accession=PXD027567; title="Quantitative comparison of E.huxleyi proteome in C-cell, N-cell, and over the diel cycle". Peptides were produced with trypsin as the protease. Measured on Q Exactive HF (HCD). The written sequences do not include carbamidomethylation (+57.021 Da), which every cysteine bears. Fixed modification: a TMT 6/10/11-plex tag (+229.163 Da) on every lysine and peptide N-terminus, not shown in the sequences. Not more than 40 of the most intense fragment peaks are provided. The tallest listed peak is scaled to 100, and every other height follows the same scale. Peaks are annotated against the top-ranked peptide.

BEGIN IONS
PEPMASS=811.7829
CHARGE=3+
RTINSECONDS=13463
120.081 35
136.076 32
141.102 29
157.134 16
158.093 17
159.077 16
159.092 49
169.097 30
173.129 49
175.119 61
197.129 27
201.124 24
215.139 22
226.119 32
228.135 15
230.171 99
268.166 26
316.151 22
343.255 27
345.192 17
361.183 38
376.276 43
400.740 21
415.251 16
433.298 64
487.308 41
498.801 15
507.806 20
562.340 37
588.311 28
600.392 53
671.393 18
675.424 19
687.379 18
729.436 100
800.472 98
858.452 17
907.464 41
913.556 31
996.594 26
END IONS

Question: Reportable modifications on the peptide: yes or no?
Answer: No modification to report.

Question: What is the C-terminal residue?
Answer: Arginine, i.e. R.

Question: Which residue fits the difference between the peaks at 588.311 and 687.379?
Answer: The gap comes to 99.068. The residue that fits is valine (V), residue mass 99.068.

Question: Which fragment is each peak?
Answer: 136.076 [immonium Y]; 158.093 [y1-NH3]; 173.129 [int(TV-CO)]; 175.119 [y1]; 197.129 [int(IT-H2O)]; 201.124 [int(TV)]; 215.139 [int(IT)]; 228.135 [int(NL)]; 230.171 [tag ion]; 316.151 [int(TVD)]; 343.255 [b1]; 361.183 [y3]; 487.308 [b3]; 588.311 [y5]; 600.392 [b4]; 687.379 [y6]; 729.436 [b5]; 800.472 [b6]; 907.464 [y8]; 913.556 [b7]; 996.594 [b8-H2O]

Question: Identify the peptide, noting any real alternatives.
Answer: LSGLEAITVDANLGYVNIGER
Confidence: secure

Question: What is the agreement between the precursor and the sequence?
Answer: theoretical_mz=811.7777; error=+6.4 ppm.

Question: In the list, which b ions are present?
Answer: b1, b3, b4, b5, b6 and b7.

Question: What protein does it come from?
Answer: methionine synthase (EHUX00137_LOCUS31863, A0A7S3WRV9), residues 422 to 442; the same sequence is also encoded elsewhere (other genes: 1).